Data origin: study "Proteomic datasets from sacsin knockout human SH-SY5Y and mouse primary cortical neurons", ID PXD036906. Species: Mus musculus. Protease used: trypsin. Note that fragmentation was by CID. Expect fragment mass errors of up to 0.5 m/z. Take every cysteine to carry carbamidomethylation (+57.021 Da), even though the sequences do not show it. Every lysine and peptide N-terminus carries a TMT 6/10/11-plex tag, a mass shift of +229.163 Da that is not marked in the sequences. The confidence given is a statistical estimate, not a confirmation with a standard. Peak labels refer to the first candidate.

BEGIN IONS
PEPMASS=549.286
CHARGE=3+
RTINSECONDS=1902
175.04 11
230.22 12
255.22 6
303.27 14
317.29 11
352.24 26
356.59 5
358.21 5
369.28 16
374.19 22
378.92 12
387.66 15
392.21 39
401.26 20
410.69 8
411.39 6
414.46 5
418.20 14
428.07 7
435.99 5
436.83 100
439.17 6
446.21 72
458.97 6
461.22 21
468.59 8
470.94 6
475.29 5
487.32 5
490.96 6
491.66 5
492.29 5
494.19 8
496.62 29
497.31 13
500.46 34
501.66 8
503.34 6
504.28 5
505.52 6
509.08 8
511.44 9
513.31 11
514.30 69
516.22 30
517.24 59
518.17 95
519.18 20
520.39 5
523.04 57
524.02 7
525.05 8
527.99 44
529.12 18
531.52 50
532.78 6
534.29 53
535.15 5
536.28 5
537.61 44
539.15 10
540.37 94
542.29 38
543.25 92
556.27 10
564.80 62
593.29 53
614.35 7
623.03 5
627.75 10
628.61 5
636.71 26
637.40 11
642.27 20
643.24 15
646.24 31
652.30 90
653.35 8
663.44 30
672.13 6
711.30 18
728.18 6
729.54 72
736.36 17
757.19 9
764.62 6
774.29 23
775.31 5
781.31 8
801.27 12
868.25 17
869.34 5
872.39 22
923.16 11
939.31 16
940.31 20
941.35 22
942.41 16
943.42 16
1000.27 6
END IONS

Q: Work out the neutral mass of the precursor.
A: Taking the proton mass 1.00728 off the m/z and then multiplying by 3 gives 1644.836 Da.

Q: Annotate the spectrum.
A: 175.04 y1 +R, 303.27 y2 +Q, 374.19 y3 +A, 461.22 y4 +S, 518.17 y5 +G, 646.24 y6 +Q, 774.29 y7 +Q, 387.66 y7++, 458.97 y9++ +AA, 801.27 b6, 872.39 b7 +A, 436.83 b7++, 564.80 b9++ +QQ, 593.29 b10++ +G, 636.71 b11++ +S, 736.36 b13++ +AQ, 513.31 b3-NH3, 663.44 b12-H2O++, 543.25 parent-H2O+++, 519.18 y5 13C, 775.31 y7 13C

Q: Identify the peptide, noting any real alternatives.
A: {"ENGLSAAQQGSAQR": 0.99}